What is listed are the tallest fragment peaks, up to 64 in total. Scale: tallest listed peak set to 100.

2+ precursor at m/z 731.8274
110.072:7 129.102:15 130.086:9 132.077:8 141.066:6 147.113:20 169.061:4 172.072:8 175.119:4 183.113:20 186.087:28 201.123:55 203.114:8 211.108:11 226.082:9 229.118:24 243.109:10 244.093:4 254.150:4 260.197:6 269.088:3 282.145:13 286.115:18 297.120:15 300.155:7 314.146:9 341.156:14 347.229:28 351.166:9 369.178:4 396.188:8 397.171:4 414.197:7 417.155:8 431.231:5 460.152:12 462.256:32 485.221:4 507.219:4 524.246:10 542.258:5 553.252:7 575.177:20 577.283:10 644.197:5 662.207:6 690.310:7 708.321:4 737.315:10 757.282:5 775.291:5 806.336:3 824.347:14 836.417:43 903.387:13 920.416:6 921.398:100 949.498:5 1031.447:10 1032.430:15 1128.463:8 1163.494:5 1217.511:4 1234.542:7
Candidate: EVANQPSC(+57.02)DN(+0.98)SIK, high
Modified residues: carbamidomethylation on C8 and deamidation on N10
Theoretical neutral mass: 1461.6406 Da
Error: -0.2 ppm
Cleavages seen: 11 of 12
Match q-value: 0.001
Observed mass: 1461.640 Da
Order taken from the database: E1-V2
Annotated peaks:
  147.113 y1
  260.197 y2
  347.229 y3
  462.256 y4
  577.283 y5
  737.315 y6
  824.347 y7
  921.398 y8
  1163.494 y10
  1234.542 y11
  229.118 b2
  300.155 b3
  414.197 b4
  542.258 b5
  129.102 y1-H2O
  130.086 y1-NH3
  806.336 y7-H2O
  903.387 y8-H2O
  1031.447 y9-H2O
  1032.430 y9-NH3
  1217.511 y11-NH3
  211.108 b2-H2O
  282.145 b3-H2O
  396.188 b4-H2O
  397.171 b4-NH3
  524.246 b5-H2O
  201.123 a2
  186.087 int. AN
  243.109 int. NQ
  314.146 int. ANQ
  460.152 int. PSC(+57.02)D
  575.177 int. PSC(+57.02)DN(+0.98)
  662.207 int. PSC(+57.02)DN(+0.98)S

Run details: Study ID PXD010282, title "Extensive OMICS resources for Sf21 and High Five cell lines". The study's record names Spodoptera frugiperda and Trichoplusia ni. Digestion was done with trypsin. Processing: isotope clusters collapsed and converted to charge 1; other peaks left as measured.